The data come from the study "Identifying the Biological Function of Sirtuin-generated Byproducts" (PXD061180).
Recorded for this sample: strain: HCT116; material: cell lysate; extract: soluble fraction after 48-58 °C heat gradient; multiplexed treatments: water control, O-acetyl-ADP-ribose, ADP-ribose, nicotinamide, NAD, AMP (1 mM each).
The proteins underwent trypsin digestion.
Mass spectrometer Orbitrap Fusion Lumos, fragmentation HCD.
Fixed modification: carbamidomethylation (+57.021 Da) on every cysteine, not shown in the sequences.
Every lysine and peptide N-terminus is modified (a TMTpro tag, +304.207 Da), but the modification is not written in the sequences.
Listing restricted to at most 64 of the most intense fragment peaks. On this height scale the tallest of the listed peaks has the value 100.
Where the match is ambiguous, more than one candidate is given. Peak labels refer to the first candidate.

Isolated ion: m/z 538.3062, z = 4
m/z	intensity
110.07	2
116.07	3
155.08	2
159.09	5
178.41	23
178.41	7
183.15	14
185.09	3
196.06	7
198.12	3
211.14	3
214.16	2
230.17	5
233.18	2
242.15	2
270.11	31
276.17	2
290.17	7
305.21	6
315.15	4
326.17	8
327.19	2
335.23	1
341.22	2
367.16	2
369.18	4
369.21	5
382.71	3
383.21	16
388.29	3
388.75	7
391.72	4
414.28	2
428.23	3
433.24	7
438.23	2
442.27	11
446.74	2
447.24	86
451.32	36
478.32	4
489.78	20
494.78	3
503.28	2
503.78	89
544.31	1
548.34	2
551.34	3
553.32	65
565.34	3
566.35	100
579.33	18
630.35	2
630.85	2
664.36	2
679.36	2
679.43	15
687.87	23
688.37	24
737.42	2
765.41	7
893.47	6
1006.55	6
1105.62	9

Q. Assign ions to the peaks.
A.
110.07	H immonium
155.08	int PG
159.09	W immonium
183.15	int PL-CO
211.14	int PL
214.16	int QI-CO
242.15	int QI
270.11	int PGD
290.17	b2 2+
305.21	whole tag
315.15	int WQ
326.17	int DPL
341.22	int QIV
367.16	int PGDP
369.18	int VPGD
369.21	b6 3+
383.21	b3 2+
388.75	y4 2+
414.28	a1
428.23	int WQI
438.23	b4-H2O 2+
442.27	b1
447.24	b4 2+
451.32	y1
494.78	b5-H2O 2+
503.78	b5 2+
544.31	b6-H2O 2+
548.34	y2-H2O
551.34	a2
553.32	b6 2+
566.35	y2
579.33	b2
630.35	b8 2+
630.85	b8 2+ isotope
679.36	b9-NH3 2+
679.43	y3
687.87	b9 2+
688.37	b9 2+ isotope
737.42	a3
765.41	b3
893.47	b4
1006.55	b5
1105.62	b6

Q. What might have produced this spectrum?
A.
  HHWQIVPGDPLDK (confidence 99%)